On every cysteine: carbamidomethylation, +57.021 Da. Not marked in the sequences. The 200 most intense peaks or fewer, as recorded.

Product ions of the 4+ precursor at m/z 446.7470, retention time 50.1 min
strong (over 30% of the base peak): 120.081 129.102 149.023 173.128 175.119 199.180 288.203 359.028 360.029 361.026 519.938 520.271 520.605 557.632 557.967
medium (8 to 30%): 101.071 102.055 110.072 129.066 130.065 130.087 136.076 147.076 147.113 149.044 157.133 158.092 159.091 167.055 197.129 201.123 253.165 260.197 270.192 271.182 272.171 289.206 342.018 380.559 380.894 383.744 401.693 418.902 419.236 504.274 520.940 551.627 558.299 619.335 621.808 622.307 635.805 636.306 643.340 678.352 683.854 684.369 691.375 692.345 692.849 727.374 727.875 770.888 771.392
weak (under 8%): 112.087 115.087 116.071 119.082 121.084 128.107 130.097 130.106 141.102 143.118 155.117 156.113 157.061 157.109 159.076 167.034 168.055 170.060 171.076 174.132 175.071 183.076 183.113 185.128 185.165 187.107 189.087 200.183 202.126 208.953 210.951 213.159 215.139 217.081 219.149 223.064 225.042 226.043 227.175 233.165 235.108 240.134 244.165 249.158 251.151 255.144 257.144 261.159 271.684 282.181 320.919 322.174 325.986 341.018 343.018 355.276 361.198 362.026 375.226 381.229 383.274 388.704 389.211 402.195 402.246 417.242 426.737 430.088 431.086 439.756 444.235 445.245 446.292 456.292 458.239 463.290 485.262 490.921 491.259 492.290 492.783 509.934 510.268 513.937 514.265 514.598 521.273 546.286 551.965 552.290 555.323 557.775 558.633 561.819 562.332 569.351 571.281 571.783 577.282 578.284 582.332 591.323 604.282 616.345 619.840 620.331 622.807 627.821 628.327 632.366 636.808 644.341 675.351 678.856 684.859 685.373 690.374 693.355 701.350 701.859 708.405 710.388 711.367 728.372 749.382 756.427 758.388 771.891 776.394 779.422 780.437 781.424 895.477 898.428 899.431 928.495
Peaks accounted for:
519.938,y13+++
520.271,y13+++ isotope
288.203,y2+
557.967,y14+++ isotope
199.180,a2+
557.632,y14+++
520.605,y13+++ 2nd isotope
175.119,y1+
380.559,y9+++
558.299,y14+++ 2nd isotope
380.894,y9+++ isotope
643.340,y5+
520.940,y13+++ 3rd isotope
770.888,y13-NH3++
771.392,y13-NH3++ isotope
419.236,y10+++ isotope
684.369,b12++
289.206,y2+ isotope
102.055,imm E
418.902,y10+++
619.335,y10-NH3++
270.192,y2-H2O+
727.374,y12-NH3++
727.875,y12-NH3++ isotope
683.854,y11-NH3++
158.092,y1-NH3+
227.175,b2+
756.427,y6+
417.242,y3+
771.891,y13-NH3++ 2nd isotope
381.229,y9+++ 2nd isotope
112.087,imm R-NH3
558.633,y14+++ 3rd isotope
546.286,y4+
561.819,y9-NH3++
619.840,y10-NH3++ isotope
644.341,y5+ isotope
492.290,y8++
200.183,a2+ isotope
322.174,y5++
728.372,y12-NH3++ 2nd isotope
157.109,y1-H2O+
Peptide call: LLSSEDRARLPEELR
Certainty: confident
Elemental formula: C75H130N24O26
Theoretical neutral mass: 1782.9588 Da
Precursor mass error: +0.0 ppm
Matched intensity: 40%

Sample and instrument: Sample source (organism): Homo sapiens. The sample: material: peripheral blood mononuclear cells; treatment: inflammatory stimulation plus dexamethasone; extract: nuclear proteins; method: Q Exactive LC-MS/MS. enzyme=trypsin. Fragmentation = HCD.